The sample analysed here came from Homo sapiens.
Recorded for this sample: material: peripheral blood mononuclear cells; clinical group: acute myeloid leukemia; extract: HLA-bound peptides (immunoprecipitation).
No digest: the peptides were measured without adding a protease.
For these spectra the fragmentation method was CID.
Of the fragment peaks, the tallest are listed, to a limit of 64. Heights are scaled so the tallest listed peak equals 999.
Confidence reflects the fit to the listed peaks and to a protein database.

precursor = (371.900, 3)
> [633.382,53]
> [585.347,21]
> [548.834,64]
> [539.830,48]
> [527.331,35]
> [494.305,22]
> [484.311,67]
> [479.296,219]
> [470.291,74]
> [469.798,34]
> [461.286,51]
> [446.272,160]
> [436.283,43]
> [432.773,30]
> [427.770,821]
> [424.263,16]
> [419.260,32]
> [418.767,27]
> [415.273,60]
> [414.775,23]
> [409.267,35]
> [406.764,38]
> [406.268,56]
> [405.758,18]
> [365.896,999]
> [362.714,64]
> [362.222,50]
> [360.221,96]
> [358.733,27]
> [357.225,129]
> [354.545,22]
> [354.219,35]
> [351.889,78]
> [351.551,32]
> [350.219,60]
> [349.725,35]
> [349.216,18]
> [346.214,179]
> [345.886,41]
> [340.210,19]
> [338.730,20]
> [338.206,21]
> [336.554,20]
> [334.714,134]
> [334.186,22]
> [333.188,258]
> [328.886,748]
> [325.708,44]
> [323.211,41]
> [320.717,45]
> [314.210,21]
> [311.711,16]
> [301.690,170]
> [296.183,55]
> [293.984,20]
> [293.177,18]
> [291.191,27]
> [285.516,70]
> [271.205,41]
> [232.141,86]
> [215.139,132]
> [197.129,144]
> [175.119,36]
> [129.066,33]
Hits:
1. EILRRLTGR, probability 99%
Chemical formula: C47H88N18O13
Calculated mass: 1112.6778 Da
Bond coverage: 7 of 8
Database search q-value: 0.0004
Organism: Homo sapiens
Precursor neutral mass: 1112.678 Da
Order not fixed by the main ion series: L3-R4
Ion assignments:
y1+	175.119
a2+	215.139
y2+	232.141
y7+++	291.191
y5-NH3++	293.177
y5++	301.690
b5-H2O++	325.708
y8+++	328.886
y3+	333.188
b5++	334.714
b3-H2O+	338.206
p-H2O+++	365.896
y7-NH3++	427.770
b7-H2O++	432.773
y7++	436.283
y4+	446.272
b8-H2O++	461.286
b8++	470.291
y8-NH3++	484.311
b4-H2O+	494.305
y5-NH3+	585.347